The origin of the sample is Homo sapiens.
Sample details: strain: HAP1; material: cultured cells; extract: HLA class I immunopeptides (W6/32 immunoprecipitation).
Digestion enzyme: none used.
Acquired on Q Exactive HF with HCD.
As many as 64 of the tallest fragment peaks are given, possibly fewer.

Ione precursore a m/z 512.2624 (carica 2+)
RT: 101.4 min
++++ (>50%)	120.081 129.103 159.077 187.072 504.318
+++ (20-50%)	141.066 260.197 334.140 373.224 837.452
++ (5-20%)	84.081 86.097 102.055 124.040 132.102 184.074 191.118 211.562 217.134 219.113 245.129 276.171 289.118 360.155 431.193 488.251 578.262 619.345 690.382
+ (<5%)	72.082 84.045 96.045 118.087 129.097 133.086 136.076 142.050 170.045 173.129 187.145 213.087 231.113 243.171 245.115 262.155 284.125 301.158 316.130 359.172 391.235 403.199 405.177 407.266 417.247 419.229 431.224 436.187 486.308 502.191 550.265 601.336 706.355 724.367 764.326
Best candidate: GEFADPFKL (very strong, 99%)
Share of listed intensity explained: 78%; Bond coverage: 7 of 8; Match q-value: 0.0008; Protein: Nuclear pore complex protein Nup155 (NUP155, O75694); Precursor neutral mass: 1022.510 Da; Residues the ladder does not order: G1-E2
Peak annotations: 120.08: F immonium | 504.32: y4 | 159.08: a2 | 187.07: b2 | 260.20: y2 | 334.14: b3 | 373.22: internal PFK | 837.45: y7 | 245.13: internal PF | 86.10: L/I immonium | 191.12: internal FA-CO | 690.38: y6 | 619.35: y5 | 219.11: internal FA | 132.10: y1 | 217.13: internal PF-CO | 276.17: internal FK | 360.16: internal DPF | 431.19: internal FADP | 102.06: E immonium | 84.08: K-NH3 immonium | 488.25: internal DPFK | 407.27: y3 | 284.13: internal ADP | 213.09: internal DP | 486.31: y4-H2O | 419.23: y7 2+ | 243.17: y2-NH3 | 84.05: E-H2O immonium | 601.34: y5-H2O | 502.19: b5-H2O | 405.18: b4 | 316.13: b3-H2O | 764.33: b7